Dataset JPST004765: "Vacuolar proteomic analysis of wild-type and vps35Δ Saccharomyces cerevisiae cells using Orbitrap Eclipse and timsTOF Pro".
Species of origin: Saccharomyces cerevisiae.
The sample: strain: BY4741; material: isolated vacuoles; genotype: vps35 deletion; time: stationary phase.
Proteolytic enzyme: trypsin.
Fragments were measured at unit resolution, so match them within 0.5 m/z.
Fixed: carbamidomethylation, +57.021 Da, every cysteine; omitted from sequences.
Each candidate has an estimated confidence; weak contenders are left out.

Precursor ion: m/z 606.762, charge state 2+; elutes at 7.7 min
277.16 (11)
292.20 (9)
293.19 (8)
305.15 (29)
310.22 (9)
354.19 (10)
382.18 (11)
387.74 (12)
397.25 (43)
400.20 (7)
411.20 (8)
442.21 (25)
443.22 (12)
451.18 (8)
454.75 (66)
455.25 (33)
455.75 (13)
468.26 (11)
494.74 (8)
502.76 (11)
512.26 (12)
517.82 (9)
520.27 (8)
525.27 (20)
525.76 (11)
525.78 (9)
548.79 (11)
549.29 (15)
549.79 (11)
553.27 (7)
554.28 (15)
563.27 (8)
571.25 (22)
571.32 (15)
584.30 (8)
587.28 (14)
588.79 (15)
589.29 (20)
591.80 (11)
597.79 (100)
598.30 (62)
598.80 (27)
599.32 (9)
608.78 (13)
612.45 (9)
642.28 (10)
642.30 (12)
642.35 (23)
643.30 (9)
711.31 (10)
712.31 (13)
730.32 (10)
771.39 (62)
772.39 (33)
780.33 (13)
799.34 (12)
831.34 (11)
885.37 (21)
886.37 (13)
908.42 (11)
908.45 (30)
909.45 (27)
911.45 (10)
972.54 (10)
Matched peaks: 277.16 = a2, 292.20 = y2-H2O, 305.15 = b2, 310.22 = y2, 397.25 = y3, 442.21 = b3, 454.75 = y8^2, 512.26 = y9^2, 571.25 = b4 or y5, 597.79 = precursor-H2O^2, 642.35 = y6, 643.30 = y6 iso1, 711.31 = b6-H2O, 771.39 = y7, 772.39 = y7 iso1, 885.37 = b8-H2O, 886.37 = b8-H2O iso1, 908.45 = y8
Assignment: [+26.0157]-YDHEASSSYK
Probability: 0.90
Close rivals: none found
Calculated mass: 1211.5095 Da
Cleavages seen: 6 of 9
Protein match: Saccharopepsin (PEP4, P07267)
Location: 133-142
Measured neutral mass: 1211.509 Da